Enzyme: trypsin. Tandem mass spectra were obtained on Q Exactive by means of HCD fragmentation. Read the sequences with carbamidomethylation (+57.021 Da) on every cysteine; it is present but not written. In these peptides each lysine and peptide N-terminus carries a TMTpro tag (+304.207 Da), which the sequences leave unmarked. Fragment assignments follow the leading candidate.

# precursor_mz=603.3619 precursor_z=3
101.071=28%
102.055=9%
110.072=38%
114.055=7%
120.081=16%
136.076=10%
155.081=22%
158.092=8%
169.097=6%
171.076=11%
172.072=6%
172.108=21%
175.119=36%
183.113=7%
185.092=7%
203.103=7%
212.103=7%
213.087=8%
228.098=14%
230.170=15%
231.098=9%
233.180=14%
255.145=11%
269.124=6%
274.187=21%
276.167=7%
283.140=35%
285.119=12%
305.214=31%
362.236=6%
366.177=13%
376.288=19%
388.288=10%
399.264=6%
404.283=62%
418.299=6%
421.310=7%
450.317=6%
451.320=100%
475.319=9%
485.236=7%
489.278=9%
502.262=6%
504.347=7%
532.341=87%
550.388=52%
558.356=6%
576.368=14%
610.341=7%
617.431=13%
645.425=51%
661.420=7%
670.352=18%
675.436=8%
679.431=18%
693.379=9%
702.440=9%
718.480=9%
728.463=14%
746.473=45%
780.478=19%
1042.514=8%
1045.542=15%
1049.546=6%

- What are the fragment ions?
  451.320: y1 | 550.388: y2 | 679.431: y3 | 780.478: y4 | 404.283: b1 | 532.341: b2 | 645.425: b3 | 746.473: b4 | 661.420: y3-18 | 728.463: b4-18 | 376.288: a1 | 504.347: a2 | 617.431: a3 | 718.480: a4 | 155.081: int. PG | 203.103: int. TE-28 | 213.087: int. TE-18 | 231.098: int. TE | 283.140: int. PGQ | 101.071: imm Q | 102.055: imm E | 305.214: tag ion

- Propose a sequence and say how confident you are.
  VQLTPGQTEVK, probability 0.99

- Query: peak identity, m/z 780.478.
  m/z 780.478 is due to y4, that is, the last 4 residues (TEVK), charge 1+.